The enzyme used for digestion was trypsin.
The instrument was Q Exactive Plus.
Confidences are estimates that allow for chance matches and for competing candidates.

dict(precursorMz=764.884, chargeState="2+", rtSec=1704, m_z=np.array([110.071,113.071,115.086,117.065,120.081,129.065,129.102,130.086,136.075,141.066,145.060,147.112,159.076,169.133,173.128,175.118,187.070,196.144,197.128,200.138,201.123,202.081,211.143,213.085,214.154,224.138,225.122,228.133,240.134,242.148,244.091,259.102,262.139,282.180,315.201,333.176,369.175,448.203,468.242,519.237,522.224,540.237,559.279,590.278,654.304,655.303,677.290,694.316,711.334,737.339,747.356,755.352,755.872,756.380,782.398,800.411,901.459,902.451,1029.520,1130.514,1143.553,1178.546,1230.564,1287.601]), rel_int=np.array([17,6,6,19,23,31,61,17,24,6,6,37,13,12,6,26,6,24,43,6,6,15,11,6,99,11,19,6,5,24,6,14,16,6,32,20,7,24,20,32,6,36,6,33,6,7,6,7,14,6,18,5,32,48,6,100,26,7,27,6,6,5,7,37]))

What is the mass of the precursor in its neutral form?
By the relation M = (m/z − 1.00728) × 2, M is 1527.753 Da.

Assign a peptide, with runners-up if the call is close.
QIGSNGATPLAADADK 99%

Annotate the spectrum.
147.112: y(1)
262.139: y(2)
333.176: y(3)
448.203: y(4)
519.237: y(5)
590.278: y(6)
800.411: y(8)
901.459: y(9)
1029.520: y(11)
1143.553: y(12)
1287.601: y(14)
242.148: b(2)
129.102: y(1)-H2O
130.086: y(1)-NH3
782.398: y(8)-H2O
224.138: b(2)-H2O
225.122: b(2)-NH3
369.175: b(4)-NH3
540.237: b(6)-NH3
711.334: b(8)-H2O
214.154: a(2)
755.872: p-H2O^2+
117.065: int(GS-CO)
129.065: int(GA)
145.060: int(GS)
159.076: int(AD-CO)
187.070: int(AD)
202.081: int(SN)
211.143: int(PL)
259.102: int(GSN)
282.180: int(PLA)
468.242: int(PLAAD)
756.380: p-H2O^2+ M+1

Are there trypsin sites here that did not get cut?
No missed cleavages.

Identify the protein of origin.
Uncharacterized protein (PTTT1_LOCUS16745, A0A8J9SJL1), residues 152 to 167.

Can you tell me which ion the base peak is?
Ion y(8) is the peak at m/z 800.411: the last 8 residues (PLAADADK), charge 1+.

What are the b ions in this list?
b2.